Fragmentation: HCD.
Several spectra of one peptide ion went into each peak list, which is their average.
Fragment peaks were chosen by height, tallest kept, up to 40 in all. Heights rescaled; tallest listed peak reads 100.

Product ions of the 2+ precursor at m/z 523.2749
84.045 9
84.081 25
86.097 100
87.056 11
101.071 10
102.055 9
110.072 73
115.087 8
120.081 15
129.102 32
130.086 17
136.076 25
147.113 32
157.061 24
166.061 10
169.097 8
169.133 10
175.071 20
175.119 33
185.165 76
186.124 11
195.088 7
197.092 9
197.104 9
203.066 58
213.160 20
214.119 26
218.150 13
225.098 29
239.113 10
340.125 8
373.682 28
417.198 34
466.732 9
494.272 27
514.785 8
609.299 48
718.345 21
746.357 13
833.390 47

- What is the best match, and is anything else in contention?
  LVSHDATFR
Certainty: confident, 99%

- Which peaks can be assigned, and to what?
  * 86.097 = immonium L/I
* 185.165 = a2+
* 110.072 = immonium H
* 609.299 = y5+
* 833.390 = y7+
* 417.198 = y7++
* 175.119 = y1+
* 225.098 = int SH
* 373.682 = y6++
* 494.272 = y4+
* 213.160 = b2+
* 120.081 = immonium F
* 746.357 = y6+
* 466.732 = y8++
* 197.104 = int SH-CO
* 340.125 = int SHD

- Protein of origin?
  Glutathione/L-cysteine transport system ATP-binding/permease protein CydC (cydC, P23886), residues 82 to 90.

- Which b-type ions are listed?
  b2.

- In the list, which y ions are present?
  y1, y4, y5, y6, y7 and y8.